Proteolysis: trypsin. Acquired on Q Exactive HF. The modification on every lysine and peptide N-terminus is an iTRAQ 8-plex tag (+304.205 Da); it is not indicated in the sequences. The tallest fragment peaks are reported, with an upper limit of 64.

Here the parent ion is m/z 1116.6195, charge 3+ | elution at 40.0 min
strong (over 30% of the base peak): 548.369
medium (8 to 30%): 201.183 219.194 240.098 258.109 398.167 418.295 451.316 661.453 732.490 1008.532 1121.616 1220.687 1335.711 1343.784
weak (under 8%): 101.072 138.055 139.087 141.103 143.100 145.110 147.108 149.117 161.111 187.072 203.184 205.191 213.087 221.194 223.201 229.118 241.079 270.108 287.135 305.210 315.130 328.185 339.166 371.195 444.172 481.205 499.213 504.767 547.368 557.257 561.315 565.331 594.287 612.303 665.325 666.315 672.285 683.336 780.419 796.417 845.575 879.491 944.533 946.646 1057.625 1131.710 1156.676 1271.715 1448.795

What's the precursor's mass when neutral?
The m/z less the proton mass (1.00728), all multiplied by 3, is 3346.837 Da.

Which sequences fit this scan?
LM(+15.99)GGTVELVDIGEQELPDGQTLALPK
Est. probability: 90%

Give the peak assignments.
y1 = 451.316; y2 = 548.369; y3 = 661.453; y4 = 732.490; y5 = 845.575; y8 = 1131.710; y10 = 1343.784; b1 = 418.295; b2 = 565.331; b5 = 780.419; b6 = 879.491; b7 = 1008.532; b8 = 1121.616; b9 = 1220.687; b10 = 1335.711; b11 = 1448.795; b7-CH4SO = 944.533; b10-CH4SO = 1271.715; int GE = 187.072; int PD = 213.087; int VE = 229.118; int EQ-H2O = 240.098; int EQ = 258.109; int PDG = 270.108; int GQT = 287.135; int GEQ = 315.130; int LVD = 328.185; int QEL = 371.195; int PDGQ = 398.167; int GEQE = 444.172; int PDGQT = 499.213; Q immonium = 101.072; whole tag = 305.210

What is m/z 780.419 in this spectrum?
The peak at m/z 780.419 belongs to b5, i.e. the first 5 residues (LMGGT), charge 1+.

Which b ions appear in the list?
b1, b2, b5, b6, b7, b8, b9, b10 and b11.